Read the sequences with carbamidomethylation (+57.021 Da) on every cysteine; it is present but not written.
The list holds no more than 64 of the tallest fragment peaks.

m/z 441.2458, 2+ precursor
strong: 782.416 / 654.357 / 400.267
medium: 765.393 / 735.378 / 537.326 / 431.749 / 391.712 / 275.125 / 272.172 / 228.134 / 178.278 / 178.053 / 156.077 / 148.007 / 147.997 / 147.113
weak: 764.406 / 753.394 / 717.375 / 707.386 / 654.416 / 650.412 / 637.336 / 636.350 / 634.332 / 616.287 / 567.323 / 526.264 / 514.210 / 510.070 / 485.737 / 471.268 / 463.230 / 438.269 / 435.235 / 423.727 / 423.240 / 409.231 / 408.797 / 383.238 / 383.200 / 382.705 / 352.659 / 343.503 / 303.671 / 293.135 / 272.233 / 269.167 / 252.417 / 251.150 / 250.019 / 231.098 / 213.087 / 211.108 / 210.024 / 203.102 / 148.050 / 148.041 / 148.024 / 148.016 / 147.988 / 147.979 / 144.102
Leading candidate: VQSRYTK - 99%
Chemical formula: C38H64N12O12 | Calculated monoisotopic mass: 880.4767 Da | Precursor error: +0.4 ppm | Explained intensity: 40% | Backbone bonds with an ion: 6 of 6 | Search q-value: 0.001
Ions assigned: 147.113: y1 +K, 567.323: y4 +RYT, 654.357: y5 +S, 782.416: y6 +Q, 391.712: y6^2+, 228.134: b2 +VQ, 471.268: b4 +SR, 634.332: b5 +Y, 735.378: b6 +T, 636.350: y5-H2O, 637.336: y5-NH3, 764.406: y6-H2O, 765.393: y6-NH3, 382.705: y6-H2O^2+, 383.200: y6-NH3^2+, 211.108: b2-NH3, 717.375: b6-H2O, 707.386: a6

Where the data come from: The study's record names Homo sapiens and Mus musculus. Sample conditions: genotype: JMJD5 wild type. Digestion of the proteins employed trypsin. Fragmentation by HCD; spectra measured on Orbitrap Fusion Lumos.